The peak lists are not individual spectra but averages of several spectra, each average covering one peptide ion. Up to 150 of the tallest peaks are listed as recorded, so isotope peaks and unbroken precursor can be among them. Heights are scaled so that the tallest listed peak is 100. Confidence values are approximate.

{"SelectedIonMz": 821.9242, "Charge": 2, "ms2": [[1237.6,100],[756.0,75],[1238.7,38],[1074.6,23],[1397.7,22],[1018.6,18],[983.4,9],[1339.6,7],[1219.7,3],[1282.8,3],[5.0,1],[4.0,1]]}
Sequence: [iTRAQ8plex]-GSVIDQLGYC[Carbamidomethyl]IN
Assignment confidence: very likely, 90%
Elemental formula: C64[13C]7H115N18[15N]O23S | Share of listed intensity explained: 62% | Bond coverage: 3 of 11 | Stretches of unproven order: G1-G8, I11-N12
Fragment assignments: b8 = 1074.6 | b9 = 1237.6 | b10 = 1397.7 | b9-H2O = 1219.7 | b9 13C = 1238.7

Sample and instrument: The sample was obtained from Arabidopsis thaliana. Method used for fragmentation: CID. Fragment m/z values are accurate only to about 0.5.